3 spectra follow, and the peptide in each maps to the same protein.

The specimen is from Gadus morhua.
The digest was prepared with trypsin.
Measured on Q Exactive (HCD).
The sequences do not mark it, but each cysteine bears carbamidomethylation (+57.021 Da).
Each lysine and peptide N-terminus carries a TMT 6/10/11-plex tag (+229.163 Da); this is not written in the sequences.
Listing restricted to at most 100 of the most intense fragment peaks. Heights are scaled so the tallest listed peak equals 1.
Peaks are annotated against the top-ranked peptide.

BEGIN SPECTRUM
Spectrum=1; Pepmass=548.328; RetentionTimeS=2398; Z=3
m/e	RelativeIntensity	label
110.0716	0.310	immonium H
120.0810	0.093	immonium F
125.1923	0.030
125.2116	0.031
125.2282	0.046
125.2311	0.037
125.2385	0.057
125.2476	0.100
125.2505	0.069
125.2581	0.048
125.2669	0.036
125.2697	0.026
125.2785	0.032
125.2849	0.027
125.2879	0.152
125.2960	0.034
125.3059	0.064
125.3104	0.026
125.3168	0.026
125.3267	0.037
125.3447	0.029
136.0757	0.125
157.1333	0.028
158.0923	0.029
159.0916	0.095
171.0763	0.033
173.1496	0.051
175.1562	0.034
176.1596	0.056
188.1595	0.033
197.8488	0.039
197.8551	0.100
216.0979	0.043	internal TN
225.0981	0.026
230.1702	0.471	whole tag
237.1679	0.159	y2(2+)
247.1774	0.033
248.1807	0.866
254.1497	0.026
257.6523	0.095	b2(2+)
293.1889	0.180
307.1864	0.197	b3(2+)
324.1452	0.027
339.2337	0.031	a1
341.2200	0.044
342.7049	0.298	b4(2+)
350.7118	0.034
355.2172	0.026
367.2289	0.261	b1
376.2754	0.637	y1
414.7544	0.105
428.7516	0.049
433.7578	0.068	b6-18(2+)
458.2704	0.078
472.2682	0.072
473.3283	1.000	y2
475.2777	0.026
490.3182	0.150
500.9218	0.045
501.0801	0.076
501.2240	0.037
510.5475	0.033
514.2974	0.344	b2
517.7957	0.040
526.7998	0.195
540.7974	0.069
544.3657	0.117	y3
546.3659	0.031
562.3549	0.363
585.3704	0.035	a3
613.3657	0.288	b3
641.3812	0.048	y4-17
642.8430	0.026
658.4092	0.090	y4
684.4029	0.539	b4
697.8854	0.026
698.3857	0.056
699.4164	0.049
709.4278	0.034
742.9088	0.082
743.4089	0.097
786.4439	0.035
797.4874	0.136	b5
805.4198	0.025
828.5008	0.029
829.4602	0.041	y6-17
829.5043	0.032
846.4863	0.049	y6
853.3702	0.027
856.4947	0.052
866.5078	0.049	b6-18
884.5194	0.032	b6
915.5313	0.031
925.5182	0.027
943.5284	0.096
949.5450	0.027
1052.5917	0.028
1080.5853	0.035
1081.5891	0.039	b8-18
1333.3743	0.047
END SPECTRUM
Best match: HFVALSTNAPK - high

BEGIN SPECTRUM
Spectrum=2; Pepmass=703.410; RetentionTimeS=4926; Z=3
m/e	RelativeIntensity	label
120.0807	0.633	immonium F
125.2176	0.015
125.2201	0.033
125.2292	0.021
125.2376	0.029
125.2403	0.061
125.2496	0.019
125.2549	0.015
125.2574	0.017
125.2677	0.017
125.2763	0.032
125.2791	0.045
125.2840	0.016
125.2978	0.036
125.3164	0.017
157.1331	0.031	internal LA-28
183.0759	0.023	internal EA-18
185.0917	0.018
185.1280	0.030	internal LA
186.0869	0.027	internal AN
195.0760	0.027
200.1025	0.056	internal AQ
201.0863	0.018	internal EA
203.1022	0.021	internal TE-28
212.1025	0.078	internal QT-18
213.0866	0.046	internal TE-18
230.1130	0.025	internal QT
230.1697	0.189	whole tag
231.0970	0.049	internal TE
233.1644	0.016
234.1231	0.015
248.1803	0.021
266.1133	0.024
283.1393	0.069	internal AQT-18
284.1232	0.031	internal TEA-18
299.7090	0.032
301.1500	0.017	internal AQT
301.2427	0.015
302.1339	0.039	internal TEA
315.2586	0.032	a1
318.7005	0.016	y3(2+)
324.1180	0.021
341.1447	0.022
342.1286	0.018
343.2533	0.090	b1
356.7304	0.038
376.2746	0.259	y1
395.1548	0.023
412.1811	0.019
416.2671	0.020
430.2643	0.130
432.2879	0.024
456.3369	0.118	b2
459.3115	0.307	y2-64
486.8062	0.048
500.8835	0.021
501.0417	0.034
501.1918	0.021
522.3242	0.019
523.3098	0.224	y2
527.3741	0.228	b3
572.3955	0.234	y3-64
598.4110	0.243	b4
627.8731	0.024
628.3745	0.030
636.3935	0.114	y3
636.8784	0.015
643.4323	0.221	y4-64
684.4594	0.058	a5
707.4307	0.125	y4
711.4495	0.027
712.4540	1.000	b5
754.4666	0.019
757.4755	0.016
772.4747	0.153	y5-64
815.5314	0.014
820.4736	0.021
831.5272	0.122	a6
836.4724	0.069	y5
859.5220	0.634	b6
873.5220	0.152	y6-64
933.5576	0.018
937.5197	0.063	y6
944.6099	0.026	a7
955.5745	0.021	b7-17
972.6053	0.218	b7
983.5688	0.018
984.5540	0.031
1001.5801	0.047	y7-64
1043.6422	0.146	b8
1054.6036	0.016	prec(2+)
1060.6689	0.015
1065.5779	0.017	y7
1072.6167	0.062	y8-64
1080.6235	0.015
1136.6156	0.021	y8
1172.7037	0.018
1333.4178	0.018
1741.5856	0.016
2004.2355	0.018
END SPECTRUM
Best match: ILAANFLAQTEALM(+15.99)K - high

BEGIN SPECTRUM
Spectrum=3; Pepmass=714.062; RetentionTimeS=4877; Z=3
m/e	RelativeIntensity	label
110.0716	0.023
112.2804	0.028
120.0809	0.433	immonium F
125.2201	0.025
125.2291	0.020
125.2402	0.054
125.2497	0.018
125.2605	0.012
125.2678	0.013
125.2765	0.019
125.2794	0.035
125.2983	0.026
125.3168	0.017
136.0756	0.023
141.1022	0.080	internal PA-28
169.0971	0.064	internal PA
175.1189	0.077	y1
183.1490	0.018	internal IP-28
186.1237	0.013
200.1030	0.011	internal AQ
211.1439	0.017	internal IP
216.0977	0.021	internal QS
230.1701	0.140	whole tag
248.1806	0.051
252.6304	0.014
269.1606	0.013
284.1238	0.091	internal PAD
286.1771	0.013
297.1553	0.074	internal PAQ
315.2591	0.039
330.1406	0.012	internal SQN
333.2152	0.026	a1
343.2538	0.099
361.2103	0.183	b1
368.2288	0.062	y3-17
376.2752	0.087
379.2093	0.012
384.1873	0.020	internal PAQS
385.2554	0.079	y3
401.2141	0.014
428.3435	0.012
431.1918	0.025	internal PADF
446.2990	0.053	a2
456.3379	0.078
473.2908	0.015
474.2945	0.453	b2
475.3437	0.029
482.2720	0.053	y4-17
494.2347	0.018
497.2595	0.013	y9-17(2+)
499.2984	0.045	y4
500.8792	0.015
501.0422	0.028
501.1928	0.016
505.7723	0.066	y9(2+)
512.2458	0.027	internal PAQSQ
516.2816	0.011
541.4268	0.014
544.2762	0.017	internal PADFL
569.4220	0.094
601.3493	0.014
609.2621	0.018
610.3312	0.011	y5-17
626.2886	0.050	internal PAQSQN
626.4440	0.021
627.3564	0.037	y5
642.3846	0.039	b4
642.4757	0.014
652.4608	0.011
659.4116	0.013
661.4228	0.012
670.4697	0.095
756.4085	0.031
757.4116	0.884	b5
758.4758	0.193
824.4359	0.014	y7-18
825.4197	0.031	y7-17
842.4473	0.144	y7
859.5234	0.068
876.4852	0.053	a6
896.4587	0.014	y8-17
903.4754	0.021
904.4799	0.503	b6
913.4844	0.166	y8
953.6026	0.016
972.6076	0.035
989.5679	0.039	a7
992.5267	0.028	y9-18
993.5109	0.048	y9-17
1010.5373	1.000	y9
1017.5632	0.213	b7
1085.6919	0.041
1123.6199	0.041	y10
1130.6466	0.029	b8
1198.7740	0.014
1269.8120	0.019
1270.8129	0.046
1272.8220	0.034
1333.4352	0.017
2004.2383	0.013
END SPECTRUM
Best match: MIPADFLIPAQSQNPIR - high
Probably mixed in: LLLTPWVK [z=2] - 376.2752 y1 | 456.3379 b2 | 475.3437 y2 | 569.4220 b3 | 661.4228 y3 | 670.4697 b4 | 758.4758 y4 | 859.5234 y5 | 953.6026 b6 | 972.6076 y6 | 1085.6919 y7

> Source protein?
Glucose-6-phosphate isomerase (GPI, A0A8C5ADB6).

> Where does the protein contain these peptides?
HFVALSTNAPK (253-263), MIPADFLIPAQSQNPIR (412-428), ILAANFLAQTEALMK (435-449).

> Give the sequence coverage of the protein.
Coverage = 43/565 residues = 8%.